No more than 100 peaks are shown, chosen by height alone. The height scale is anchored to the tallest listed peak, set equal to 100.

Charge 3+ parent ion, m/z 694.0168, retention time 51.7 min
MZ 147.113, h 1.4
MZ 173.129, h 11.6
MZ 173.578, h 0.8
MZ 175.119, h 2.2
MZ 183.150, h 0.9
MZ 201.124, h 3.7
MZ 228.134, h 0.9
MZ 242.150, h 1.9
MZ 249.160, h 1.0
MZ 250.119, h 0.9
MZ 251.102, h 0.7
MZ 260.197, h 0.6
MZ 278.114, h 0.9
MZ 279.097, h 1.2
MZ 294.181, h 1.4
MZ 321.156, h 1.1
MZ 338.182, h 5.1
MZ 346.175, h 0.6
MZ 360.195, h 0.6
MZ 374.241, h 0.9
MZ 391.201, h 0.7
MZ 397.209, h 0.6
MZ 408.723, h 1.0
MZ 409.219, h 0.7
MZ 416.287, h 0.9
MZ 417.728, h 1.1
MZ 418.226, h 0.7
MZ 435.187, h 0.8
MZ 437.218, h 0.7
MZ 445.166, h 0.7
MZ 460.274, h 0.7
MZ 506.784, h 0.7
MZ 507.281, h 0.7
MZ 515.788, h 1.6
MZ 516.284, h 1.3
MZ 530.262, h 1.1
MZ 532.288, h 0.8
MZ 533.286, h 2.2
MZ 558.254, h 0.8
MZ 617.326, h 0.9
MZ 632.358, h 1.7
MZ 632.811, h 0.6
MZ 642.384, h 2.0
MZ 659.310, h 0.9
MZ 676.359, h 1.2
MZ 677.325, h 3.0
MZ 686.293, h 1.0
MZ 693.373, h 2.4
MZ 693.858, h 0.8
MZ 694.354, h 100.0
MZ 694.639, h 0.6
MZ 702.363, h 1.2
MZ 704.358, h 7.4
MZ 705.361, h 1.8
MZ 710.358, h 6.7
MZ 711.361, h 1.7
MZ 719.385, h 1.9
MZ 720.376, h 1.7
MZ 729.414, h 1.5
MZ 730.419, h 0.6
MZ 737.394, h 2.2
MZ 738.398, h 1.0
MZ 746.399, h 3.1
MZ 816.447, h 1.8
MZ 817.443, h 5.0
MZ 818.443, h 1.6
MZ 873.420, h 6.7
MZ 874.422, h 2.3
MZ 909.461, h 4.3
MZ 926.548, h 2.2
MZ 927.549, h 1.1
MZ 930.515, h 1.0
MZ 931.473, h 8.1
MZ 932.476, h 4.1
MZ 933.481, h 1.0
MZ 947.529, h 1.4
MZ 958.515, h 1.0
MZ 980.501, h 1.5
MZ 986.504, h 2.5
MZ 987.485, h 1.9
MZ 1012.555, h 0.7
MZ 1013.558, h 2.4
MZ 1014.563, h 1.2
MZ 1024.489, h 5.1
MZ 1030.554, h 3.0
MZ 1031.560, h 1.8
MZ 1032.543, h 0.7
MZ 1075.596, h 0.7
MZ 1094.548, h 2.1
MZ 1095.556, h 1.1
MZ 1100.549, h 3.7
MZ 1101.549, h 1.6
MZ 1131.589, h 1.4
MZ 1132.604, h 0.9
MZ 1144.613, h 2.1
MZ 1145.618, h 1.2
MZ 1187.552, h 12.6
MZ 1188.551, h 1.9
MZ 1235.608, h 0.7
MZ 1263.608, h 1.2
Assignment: RPNNLDYINYISNENIK
Estimated confidence: 90%
PTMs: none; Chemical formula: C91H142N26O30; Precursor mass error: -4.8 ppm; Intensity explained: 18%; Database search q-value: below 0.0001
Assigned peaks: {"704.358": "y6", "873.420": "b7", "710.358": "b6", "817.443": "y7", "1100.549": "b9", "986.504": "b8", "874.422": "b7 M+1", "1094.548": "y9", "705.361": "y6 M+1", "711.361": "b6 M+1", "1101.549": "b9 M+1", "818.443": "y7 M+1", "980.501": "y8", "147.113": "y1", "1263.608": "b10", "1095.556": "y9 M+1", "958.515": "a8", "617.326": "y5", "374.241": "y3", "437.218": "b7^2+", "391.201": "int YIN", "445.166": "int SNEN", "260.197": "y2"}

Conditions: The sample comes from Maribacter sp. MAR_2009_72. Sample conditions: strain: MAR_2009_72 (DSM 29384); material: cells; medium: HaHa_100V with 0.3 g/L casamino acids; treatment: galactose; dose: 2 g/L; time: harvest at OD600 0.25. Enzymatic digestion was performed using trypsin. MS2 spectra: HCD, acquired on Q Exactive HF.